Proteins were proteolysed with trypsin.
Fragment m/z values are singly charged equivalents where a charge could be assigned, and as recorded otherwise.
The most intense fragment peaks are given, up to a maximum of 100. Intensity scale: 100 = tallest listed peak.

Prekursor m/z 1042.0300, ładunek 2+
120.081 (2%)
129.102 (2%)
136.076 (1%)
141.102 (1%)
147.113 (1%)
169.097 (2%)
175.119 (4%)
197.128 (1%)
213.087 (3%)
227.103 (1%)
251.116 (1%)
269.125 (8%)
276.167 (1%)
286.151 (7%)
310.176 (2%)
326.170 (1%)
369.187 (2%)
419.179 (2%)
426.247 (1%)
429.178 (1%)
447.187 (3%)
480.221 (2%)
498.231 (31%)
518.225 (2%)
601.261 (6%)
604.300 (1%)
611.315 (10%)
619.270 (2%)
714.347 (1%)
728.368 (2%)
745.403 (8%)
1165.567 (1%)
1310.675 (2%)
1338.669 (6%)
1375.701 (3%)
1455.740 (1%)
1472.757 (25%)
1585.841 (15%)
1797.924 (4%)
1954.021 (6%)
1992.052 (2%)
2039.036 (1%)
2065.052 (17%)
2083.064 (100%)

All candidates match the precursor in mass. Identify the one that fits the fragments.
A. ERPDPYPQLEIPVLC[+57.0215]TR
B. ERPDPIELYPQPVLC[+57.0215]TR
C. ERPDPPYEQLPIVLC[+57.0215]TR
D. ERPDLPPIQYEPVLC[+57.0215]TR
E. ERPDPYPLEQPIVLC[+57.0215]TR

(D)

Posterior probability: 0.90
Matched peaks: 136.076: immonium Y, 175.119: y1, 197.128: int(PV), 213.087: int(PD), 227.103: int(EP), 269.125: b2-NH3, 276.167: y2, 286.151: b2, 326.170: int(PDL), 369.187: int(RPD), 480.221: b4-H2O, 498.231: b4, 518.225: int(QYEP), 611.315: b5, 745.403: y6, 1165.567: y9, 1310.675: a11, 1338.669: b11, 1375.701: y11, 1455.740: y12-NH3, 1472.757: y12, 1585.841: y13, 1797.924: y15, 1954.021: y16, 2083.064: parent